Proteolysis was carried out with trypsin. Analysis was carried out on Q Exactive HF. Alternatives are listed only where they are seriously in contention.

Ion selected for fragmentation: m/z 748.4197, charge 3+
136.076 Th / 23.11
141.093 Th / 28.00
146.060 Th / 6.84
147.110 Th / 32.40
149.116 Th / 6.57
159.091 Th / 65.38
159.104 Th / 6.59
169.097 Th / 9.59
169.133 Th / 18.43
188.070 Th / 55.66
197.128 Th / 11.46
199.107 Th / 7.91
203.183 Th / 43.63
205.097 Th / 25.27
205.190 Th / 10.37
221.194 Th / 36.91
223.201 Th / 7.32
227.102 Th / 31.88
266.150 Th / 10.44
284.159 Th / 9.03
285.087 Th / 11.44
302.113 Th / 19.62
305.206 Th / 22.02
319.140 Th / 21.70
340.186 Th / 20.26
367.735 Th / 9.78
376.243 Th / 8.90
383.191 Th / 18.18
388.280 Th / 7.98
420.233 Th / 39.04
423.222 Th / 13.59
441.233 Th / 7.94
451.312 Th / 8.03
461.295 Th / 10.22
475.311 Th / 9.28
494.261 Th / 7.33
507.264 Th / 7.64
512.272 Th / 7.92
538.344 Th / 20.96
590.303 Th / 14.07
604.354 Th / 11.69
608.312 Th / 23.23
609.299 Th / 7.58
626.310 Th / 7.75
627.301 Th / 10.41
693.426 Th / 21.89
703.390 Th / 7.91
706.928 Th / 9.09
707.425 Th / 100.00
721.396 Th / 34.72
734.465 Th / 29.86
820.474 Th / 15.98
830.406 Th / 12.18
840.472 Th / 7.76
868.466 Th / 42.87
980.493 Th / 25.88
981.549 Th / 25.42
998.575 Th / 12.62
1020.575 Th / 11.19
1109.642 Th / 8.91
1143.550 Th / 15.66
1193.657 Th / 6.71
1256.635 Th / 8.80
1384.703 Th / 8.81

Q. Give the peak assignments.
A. 205.097 [y1]; 319.140 [y2]; 830.406 [y7]; 420.233 [b1]; 507.264 [b2]; 608.312 [b3]; 721.396 [b4]; 868.466 [b5]; 981.549 [b6]; 707.425 [b7++]; 820.474 [b9++]; 302.113 [y2-NH3]; 590.303 [b3-H2O]; 703.390 [b4-H2O]; 840.472 [a5]; 340.186 [internal PEL]; 441.233 [internal PELT]; 512.272 [internal PELTA]; 626.310 [internal PELTAN]; 159.091 [immonium W]

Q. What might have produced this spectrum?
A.
1. (itraq8)-DSTLFIK(itraq8)PELTANW (0.99)

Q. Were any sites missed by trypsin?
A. No, none.

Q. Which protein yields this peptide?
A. Beta-1,3-glucan binding protein (C7M84_006199, A0A423TFV7), residues 103 to 116; it is shared, with other genes numbering 2.